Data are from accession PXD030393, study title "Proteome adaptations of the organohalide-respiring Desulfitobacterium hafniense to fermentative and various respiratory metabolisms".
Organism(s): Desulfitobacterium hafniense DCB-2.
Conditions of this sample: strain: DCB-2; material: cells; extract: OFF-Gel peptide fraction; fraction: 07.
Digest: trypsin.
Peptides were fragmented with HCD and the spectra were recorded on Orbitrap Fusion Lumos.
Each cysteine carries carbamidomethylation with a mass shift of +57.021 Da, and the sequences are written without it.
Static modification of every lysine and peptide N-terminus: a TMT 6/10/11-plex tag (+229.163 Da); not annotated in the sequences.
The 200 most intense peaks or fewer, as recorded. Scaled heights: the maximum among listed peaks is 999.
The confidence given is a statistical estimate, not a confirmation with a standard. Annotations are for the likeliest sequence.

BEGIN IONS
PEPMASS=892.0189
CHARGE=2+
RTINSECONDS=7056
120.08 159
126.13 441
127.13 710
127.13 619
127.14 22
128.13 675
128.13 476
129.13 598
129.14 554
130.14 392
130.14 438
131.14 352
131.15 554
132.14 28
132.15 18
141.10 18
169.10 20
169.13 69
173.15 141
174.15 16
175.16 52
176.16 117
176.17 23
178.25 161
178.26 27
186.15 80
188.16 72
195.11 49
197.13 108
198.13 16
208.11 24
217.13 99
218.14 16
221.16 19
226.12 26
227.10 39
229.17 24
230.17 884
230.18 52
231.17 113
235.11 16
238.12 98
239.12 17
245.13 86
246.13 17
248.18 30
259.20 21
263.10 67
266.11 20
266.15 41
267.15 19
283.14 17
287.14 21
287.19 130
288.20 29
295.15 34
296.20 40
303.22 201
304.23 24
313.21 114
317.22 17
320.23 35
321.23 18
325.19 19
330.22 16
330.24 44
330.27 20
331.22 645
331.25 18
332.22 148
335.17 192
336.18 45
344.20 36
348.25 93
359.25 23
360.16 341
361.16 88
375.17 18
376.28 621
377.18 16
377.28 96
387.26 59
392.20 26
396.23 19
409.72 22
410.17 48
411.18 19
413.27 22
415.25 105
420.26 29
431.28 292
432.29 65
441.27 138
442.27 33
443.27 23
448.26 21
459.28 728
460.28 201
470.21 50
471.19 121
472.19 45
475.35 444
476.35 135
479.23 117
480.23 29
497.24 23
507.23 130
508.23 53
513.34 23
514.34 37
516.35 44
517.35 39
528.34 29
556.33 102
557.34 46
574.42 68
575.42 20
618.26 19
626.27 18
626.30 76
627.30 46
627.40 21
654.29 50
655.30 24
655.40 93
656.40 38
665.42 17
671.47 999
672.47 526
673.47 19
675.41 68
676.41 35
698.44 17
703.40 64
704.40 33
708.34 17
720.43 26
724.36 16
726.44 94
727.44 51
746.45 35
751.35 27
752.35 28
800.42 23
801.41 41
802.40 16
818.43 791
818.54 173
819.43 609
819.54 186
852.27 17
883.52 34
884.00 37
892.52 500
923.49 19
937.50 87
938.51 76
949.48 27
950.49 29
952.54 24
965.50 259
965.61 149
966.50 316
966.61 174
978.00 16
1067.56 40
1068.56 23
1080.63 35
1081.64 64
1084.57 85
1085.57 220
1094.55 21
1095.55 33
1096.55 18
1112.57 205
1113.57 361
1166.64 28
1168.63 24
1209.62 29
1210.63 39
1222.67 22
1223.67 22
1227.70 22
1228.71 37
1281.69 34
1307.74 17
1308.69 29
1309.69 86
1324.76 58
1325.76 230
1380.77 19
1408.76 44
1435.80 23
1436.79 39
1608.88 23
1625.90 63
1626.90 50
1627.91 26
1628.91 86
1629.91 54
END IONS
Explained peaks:
376.28: y1
475.35: y2
574.42: y3
671.47: y4
818.54: y5
965.61: y6
1080.63: y7
1227.70: y8
1324.76: y9
331.22: b1
459.28: b2
556.33: b3
703.40: b4
818.43: b5
965.50: b6
1112.57: b7
1209.62: b8
1308.69: b9
359.25: y1-17
1307.74: y9-17
1435.80: y10-17
441.27: b2-18
800.42: b5-18
801.41: b5-17
1094.55: b7-18
303.22: a1
431.28: a2
528.34: a3
675.41: a4
937.50: a6
1084.57: a7
169.13: int. PV-28
197.13: int. PV
217.13: int. PF-28
226.12: int. QP
235.11: int. FD-28
245.13: int. PF
263.10: int. FD
267.15: int. FF-28
295.15: int. FF
296.20: int. PVV
344.20: int. FPV
360.16: int. PFD
392.20: int. FFP
410.17: int. FDF
443.27: int. FPVV
507.23: int. PFDF
654.29: int. PFDFF
751.35: int. PFDFFP
120.08: immonium F
230.17: whole tag
126.13: tag reporter
127.13: tag reporter
127.13: tag reporter
127.14: tag reporter
128.13: tag reporter
128.13: tag reporter
129.13: tag reporter
129.14: tag reporter
130.14: tag reporter
130.14: tag reporter
131.14: tag reporter
131.15: tag reporter
132.14: tag reporter+i
132.15: tag reporter+i
198.13: int. PV+i
218.14: int. PF-28+i
231.17: whole tag+i
246.13: int. PF+i
304.23: a1+i
332.22: b1+i
361.16: int. PFD+i
377.28: y1+i
411.18: int. FDF+i
432.29: a2+i
442.27: b2-18+i
460.28: b2+i
476.35: y2+i
508.23: int. PFDF+i
557.34: b3+i
575.42: y3+i
655.30: int. PFDFF+i
672.47: y4+i
673.47: y4+2i
676.41: a4+i
704.40: b4+i
802.40: b5-17+i
819.43: b5+i
938.51: a6+i
966.50: b6+i
966.61: y6+i
1210.63: b8+i
ID: TQPFDFFPVVK 99%
Formula: C82[13C]8H133N15[15N]2O20
Calculated mass: 1782.0122 Da
Bond coverage: 10 of 10
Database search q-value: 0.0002
Source protein: Hydantoinase/oxoprolinase (Dhaf_2734, B8FWE8)
Residues: 524-534
Measured neutral mass: 1782.023 Da